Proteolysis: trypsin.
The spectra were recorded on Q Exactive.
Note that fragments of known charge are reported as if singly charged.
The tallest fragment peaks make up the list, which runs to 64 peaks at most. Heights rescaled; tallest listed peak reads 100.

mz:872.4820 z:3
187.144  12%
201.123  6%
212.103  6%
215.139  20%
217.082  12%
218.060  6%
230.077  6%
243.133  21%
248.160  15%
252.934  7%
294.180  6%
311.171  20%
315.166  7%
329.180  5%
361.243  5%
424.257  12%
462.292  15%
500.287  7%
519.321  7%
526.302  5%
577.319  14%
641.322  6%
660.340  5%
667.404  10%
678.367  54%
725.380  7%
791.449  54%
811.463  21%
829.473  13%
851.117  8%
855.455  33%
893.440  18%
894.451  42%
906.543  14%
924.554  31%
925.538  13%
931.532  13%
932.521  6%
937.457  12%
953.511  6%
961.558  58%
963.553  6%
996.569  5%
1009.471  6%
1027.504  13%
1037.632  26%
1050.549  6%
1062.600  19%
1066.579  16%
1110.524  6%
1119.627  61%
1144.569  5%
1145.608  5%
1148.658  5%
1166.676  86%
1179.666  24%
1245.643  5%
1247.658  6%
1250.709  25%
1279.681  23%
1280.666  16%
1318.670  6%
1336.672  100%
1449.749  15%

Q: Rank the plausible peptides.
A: VASNKPLTILEIGC(+57.02)GTGLLTDTLTK
Estimated confidence: 99%

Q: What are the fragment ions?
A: 1336.672 (y13), 1166.676 (b11), 1119.627 (y11), 961.558 (y9), 678.367 (y6), 791.449 (y7), 924.554 (b9), 1037.632 (b10), 1179.666 (y22(2+)), 243.133 (int(LE)), 811.463 (b8), 215.139 (int(LT)), 1062.600 (y10), 248.160 (y2), 462.292 (y4), 1449.749 (y14), 906.543 (b9-18), 577.319 (y5), 217.082 (int(TD)), 187.144 (int(LT-28)), 667.404 (int(PLTILE)), 500.287 (b5), 725.380 (y14(2+)), 519.321 (b10(2+)), 218.060 (int(GC(+57.02))), 953.511 (y18(2+)), 1318.670 (y13-18), 1148.658 (b11-18), 329.180 (int(GTGL)), 660.340 (y13-17(2+)), 361.243 (y3)